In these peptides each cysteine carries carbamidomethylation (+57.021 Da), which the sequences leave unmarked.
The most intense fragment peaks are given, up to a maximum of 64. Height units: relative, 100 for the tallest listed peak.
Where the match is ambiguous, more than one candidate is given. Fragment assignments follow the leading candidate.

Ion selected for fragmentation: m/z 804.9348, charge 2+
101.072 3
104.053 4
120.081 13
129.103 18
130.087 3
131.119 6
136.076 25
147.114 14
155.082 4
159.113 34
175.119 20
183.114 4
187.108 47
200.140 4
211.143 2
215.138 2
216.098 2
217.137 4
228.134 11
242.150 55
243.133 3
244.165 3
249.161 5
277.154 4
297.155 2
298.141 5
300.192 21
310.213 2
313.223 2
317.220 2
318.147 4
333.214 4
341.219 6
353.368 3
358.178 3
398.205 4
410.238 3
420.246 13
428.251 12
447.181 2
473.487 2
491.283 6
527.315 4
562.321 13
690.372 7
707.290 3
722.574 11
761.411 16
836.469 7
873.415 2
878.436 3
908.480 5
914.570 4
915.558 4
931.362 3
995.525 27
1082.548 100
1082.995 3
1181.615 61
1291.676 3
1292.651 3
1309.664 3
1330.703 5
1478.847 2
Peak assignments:
147.114,y1
333.214,y3
420.246,y4
491.283,y5
562.321,y6
690.372,y7
761.411,y8
908.480,y9
995.525,y10
1082.548,y11
1181.615,y12
1309.664,y13
187.108,b2
300.192,b3
428.251,b4
527.315,b5
129.103,y1-H2O
130.087,y1-NH3
1291.676,y13-H2O
1292.651,y13-NH3
410.238,b4-H2O
159.113,a2
200.140,int. QV-CO
228.134,int. QV
242.150,int. LQ
341.219,int. VLQ
101.072,immonium Q
120.081,immonium F
What it could be:
- SVLQVSSFAQAASSVK (confidence 0.99)
PTMs: none
Cleavages seen: 13 of 15
Source protein: Paraflagellar rod component (Tb10.6k15.0140, Q389W3)
Residues: 314-329
Protein's organism: Trypanosoma brucei
Measured neutral mass: 1607.855 Da
Order not fixed by the main ion series: S1-V2, S14-V15

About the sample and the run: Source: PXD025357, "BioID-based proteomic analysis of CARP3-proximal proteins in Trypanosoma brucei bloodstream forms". The origin of the sample is Trypanosoma brucei. Sample details: material: cells; time: bloodstream form. Digest: trypsin. The instrument used was Q Exactive. The peak lists were processed by MaxQuant, which moves fragments of known charge to their 1+ m/z.